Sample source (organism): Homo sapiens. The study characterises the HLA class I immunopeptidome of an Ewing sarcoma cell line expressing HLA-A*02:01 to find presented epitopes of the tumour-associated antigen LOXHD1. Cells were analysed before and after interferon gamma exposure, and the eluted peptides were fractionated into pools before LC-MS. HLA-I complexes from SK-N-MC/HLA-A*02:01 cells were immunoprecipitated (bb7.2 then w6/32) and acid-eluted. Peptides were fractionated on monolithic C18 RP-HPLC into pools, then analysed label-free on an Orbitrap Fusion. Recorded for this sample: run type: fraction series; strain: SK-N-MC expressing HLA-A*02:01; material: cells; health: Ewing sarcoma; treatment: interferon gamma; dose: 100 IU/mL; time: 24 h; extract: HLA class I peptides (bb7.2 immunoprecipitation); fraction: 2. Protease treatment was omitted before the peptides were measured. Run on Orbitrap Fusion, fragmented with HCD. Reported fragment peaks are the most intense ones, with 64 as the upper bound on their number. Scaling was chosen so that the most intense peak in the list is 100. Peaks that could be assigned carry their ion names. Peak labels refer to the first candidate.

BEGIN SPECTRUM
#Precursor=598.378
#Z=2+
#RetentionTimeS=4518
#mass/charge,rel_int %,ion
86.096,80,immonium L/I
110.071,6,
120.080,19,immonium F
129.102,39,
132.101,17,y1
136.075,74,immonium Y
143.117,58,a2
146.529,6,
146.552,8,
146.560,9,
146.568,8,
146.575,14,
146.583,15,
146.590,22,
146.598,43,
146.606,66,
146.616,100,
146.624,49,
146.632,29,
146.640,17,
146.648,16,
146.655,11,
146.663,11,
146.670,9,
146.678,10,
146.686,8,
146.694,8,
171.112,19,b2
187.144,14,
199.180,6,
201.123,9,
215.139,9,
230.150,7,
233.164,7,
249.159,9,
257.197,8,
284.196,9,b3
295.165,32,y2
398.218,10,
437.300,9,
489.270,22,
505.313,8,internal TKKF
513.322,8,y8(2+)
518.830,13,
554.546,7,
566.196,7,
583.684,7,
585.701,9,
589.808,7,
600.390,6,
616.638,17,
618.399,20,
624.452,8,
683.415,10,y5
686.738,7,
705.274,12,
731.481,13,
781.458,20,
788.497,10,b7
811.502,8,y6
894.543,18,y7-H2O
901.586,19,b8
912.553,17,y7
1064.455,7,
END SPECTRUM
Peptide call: GLLTKKFIYL
P(correct): 99%
Not ruled out: nothing close
Modifications: none
Formula: C60H98N12O13
Calculated mass: 1194.7376 Da
Share of listed intensity explained: 34%
Bond coverage: 7 of 9
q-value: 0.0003
Protein's organism: Homo sapiens
Observed mass: 1194.741 Da